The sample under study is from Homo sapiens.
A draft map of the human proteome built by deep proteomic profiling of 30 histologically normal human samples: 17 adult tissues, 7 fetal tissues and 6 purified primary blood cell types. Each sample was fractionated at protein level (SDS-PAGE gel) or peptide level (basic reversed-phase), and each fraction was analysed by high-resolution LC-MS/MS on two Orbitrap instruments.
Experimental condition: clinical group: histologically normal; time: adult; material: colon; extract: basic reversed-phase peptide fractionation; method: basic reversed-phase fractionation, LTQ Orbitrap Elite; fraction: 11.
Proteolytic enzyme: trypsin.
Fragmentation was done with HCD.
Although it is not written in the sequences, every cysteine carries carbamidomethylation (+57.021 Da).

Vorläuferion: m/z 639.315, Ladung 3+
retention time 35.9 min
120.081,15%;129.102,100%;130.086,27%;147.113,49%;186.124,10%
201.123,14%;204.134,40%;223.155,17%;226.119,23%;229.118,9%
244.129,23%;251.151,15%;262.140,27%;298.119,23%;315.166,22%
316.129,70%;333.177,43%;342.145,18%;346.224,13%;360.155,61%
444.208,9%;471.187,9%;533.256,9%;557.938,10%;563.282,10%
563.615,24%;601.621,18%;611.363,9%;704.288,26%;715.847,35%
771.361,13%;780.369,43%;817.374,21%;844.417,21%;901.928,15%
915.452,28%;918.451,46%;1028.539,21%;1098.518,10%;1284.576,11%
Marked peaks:
m/z 147.11: y1
m/z 262.14: y2
m/z 333.18: y3
m/z 533.26: y5
m/z 715.85: y13²⁺
m/z 780.37: y14²⁺
m/z 844.42: y15²⁺
m/z 563.28: y15³⁺
m/z 901.93: y16²⁺
m/z 601.62: y16³⁺
m/z 229.12: b2
m/z 129.10: y1-H2O
m/z 130.09: y1-NH3
m/z 244.13: y2-H2O
m/z 315.17: y3-H2O
m/z 444.21: y4-H2O
m/z 771.36: y14-H2O²⁺
m/z 201.12: a2
Sequence: LDKENALDRAEQAEADK (0.50); or LDKENAIDRAEQAEADK (0.50)
Mass alone cannot separate the I and L versions.
Measured neutral mass: 1914.923 Da